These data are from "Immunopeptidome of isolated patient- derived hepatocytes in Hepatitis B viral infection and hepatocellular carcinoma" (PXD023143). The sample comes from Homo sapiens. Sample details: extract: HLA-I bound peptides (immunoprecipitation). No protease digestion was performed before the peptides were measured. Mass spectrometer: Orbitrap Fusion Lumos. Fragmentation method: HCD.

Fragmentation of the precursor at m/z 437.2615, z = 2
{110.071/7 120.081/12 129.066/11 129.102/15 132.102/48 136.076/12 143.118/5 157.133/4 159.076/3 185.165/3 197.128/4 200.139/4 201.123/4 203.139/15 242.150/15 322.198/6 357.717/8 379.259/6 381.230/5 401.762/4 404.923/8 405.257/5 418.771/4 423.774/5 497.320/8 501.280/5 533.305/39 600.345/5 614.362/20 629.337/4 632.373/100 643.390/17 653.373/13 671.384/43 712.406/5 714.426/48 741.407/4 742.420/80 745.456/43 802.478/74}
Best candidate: AGLVRSSAL (confidence 99%)
Mods: none
Formula: C37H68N12O12
Mass error: +0.6 ppm
Share of listed intensity explained: 80%
Backbone bonds with an ion: 7 of 8
Neutral mass: 872.508 Da
Peaks accounted for: 632.373 [y6], 742.420 [b8], 802.478 [y8], 714.426 [a8], 132.102 [y1], 671.384 [b7], 745.456 [y7], 533.305 [y5], 614.362 [y6-H2O], 643.390 [a7], 242.150 [b3], 203.139 [y2], 653.373 [b7-H2O], 129.066 [b2], 497.320 [b5], 159.076 [int. SA]